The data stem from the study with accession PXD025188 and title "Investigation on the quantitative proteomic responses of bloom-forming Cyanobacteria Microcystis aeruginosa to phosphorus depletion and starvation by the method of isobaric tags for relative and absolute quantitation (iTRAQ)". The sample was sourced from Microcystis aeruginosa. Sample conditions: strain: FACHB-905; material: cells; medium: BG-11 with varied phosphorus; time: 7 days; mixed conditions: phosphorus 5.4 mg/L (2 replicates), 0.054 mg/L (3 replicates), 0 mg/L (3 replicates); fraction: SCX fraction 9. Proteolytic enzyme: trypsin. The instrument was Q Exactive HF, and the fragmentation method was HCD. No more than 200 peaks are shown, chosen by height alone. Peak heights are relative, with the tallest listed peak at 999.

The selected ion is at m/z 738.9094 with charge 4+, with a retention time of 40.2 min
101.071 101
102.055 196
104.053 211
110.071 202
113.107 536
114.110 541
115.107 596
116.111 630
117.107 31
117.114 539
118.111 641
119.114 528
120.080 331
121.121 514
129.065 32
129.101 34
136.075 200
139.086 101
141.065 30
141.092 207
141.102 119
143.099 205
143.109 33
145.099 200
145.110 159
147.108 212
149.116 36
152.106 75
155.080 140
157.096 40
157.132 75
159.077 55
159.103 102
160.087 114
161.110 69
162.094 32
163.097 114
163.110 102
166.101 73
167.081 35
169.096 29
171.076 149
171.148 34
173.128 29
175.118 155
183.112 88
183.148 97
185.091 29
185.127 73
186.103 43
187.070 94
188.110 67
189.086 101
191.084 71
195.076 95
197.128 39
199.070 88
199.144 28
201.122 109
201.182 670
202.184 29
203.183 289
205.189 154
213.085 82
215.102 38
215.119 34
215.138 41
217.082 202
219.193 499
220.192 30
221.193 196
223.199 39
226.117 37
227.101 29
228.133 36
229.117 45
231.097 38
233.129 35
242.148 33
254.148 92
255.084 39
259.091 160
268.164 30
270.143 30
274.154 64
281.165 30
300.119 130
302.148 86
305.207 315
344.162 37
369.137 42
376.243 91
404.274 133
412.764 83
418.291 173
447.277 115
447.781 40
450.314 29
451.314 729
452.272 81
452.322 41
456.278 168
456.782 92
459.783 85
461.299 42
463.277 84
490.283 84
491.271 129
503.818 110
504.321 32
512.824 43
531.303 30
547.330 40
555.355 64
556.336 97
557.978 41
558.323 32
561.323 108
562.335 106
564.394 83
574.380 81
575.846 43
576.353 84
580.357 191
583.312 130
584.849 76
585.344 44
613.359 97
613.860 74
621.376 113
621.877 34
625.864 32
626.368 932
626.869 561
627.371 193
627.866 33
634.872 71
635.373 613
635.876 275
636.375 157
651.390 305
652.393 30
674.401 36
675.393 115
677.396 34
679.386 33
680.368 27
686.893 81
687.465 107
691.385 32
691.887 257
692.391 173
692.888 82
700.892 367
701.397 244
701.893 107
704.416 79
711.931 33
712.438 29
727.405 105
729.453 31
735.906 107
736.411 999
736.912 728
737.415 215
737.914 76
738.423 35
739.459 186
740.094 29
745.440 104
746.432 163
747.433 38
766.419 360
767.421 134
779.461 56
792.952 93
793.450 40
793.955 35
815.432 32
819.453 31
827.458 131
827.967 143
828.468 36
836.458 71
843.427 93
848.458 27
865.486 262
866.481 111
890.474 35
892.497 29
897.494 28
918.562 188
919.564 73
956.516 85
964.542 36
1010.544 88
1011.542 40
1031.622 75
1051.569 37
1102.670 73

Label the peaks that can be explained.
* 102.055 = imm E
* 104.053 = imm M
* 110.071 = imm H
* 113.107 = reporter ion
* 114.110 = reporter ion
* 115.107 = reporter ion
* 116.111 = reporter ion
* 117.107 = reporter ion
* 117.114 = reporter ion
* 118.111 = reporter ion
* 119.114 = reporter ion
* 121.121 = reporter ion
* 141.065 = int GT-H2O
* 157.132 = int AI-CO
* 159.077 = int GT
* 171.076 = int TS-H2O
* 171.148 = int VV-CO
* 173.128 = int SL-CO
* 183.112 = int SL-H2O
* 185.127 = int AI
* 187.070 = int DA
* 189.086 = int TS
* 199.070 = int SE-H2O
* 199.144 = int VV
* 201.122 = int SL
* 213.085 = int ET-H2O
* 215.102 = int VD
* 217.082 = int SE
* 231.097 = int ET
* 305.207 = intact tag
* 404.274 = b1
* 412.764 = b5++
* 447.277 = b6-H2O++
* 447.781 = b6-H2O++ M+1
* 451.314 = y1
* 456.278 = b6++
* 456.782 = b6++ M+1
* 461.299 = b2
* 503.818 = b7-H2O++
* 504.321 = b7-H2O++ M+1
* 512.824 = b7++
* 547.330 = b8-H2O++
* 556.336 = b8++
* 574.380 = b3
* 575.846 = b9-H2O++
* 580.357 = y2
* 584.849 = b9++
* 626.368 = b10-H2O++
* 626.869 = b10-H2O++ M+1
* 627.371 = b10-H2O++ M+2
* 635.373 = b10++
* 635.876 = b10++ M+1
* 636.375 = b10++ M+2
* 651.390 = y3
* 652.393 = y3 M+1
* 687.465 = b4
* 691.887 = b11-H2O++
* 692.391 = b11-H2O++ M+1
* 692.888 = b11-H2O++ M+2
* 700.892 = b11++
* 701.397 = b11++ M+1
* 701.893 = b11++ M+2
* 727.405 = b12-H2O++
* 736.411 = b12++
* 736.912 = b12++ M+1
* 737.415 = b12++ M+2
* 737.914 = b12++ M+3
* 766.419 = y4
* 767.421 = y4 M+1
* 792.952 = b13++
* 793.450 = b13++ M+1
* 793.955 = b13++ M+2
* 827.458 = b14-H2O++
* 836.458 = b14++
* 848.458 = y5-NH3
* 865.486 = y5
* 964.542 = y6

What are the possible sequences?
(+304.21)-VGILHSLSGTMAISETSVVDAEK(+304.21) 99%

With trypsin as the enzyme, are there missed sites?
No.

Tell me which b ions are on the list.
b1, b2, b3, b4, b5, b6, b7, b8, b9, b10, b11, b12, b13 and b14.

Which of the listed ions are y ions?
y1, y2, y3, y4, y5 and y6.

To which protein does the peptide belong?
ABC-type urea transport system substrate-binding protein (MAE_06220, B0JPD3), residues 54 to 76.